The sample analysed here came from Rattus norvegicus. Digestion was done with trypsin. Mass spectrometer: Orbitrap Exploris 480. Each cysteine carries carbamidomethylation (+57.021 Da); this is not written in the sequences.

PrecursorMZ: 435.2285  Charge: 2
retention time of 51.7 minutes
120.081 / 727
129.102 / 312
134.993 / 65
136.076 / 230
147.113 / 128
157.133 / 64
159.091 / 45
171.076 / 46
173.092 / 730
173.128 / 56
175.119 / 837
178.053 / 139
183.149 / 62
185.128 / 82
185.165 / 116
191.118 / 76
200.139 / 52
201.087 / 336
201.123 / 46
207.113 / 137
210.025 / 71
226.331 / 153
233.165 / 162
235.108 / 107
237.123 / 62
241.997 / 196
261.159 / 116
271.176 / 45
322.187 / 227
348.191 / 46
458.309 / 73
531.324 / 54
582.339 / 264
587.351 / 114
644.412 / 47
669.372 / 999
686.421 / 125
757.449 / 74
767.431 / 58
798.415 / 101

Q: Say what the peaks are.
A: [(175.119, "y1 +R"), (322.187, "y2 +F"), (582.339, "y4 +FI"), (669.372, "y5 +S"), (798.415, "y6 +E"), (201.087, "b2 +AE"), (173.092, "a2"), (207.113, "internal SF-CO"), (233.165, "internal FI-CO"), (235.108, "internal SF"), (261.159, "internal FI"), (348.191, "internal SFI"), (120.081, "immonium F")]

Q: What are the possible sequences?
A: AESFIFR
Posterior probability: 0.99

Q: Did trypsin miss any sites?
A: Missed sites: 0.

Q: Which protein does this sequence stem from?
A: S-methyl-5'-thioadenosine phosphorylase (Mtap, Q7TP15), residues 264 to 270.